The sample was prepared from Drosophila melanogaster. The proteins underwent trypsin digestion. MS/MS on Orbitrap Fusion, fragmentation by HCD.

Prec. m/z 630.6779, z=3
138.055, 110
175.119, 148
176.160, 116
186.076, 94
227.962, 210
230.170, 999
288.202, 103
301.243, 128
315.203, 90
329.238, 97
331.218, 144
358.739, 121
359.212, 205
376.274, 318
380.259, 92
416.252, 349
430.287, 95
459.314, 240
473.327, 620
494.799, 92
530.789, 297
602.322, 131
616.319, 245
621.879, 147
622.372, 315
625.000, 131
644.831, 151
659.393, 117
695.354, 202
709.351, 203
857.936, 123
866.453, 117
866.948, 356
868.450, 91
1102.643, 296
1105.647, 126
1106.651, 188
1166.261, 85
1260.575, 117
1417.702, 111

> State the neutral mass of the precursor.
It comes to 1889.012 Da, via (m/z − 1.00728) × 3.

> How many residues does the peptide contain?
A total of 12 residues.

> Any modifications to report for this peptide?
Yes, the peptide bears a TMT 6/10/11-plex tag on the N-terminus, a TMT 6/10/11-plex tag on K2 and a TMT 6/10/11-plex tag on K12.

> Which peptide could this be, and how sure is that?
[+229.1629]-EK[+229.1629]DGGDGNGEPK[+229.1629] (99%)

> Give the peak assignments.
230.170: cleaved tag; 331.218: a1; 358.739: b2++; 359.212: b1; 376.274: y1; 416.252: b3++; 473.327: y2; 530.789: b6++; 616.319: b8++; 625.000: prec-NH3+++; 644.831: b9++; 659.393: y4; 709.351: b10++; 1417.702: b10

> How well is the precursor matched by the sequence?
Using the theoretical m/z of 630.6772, one obtains an error of +1.0 ppm.

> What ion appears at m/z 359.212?
The ion b1 gives the peak at m/z 359.212; it corresponds to the first residue (E), charge 1+.

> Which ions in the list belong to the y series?
y1, y2 and y4.

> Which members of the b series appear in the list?
b1, b2, b3, b6, b8, b9 and b10.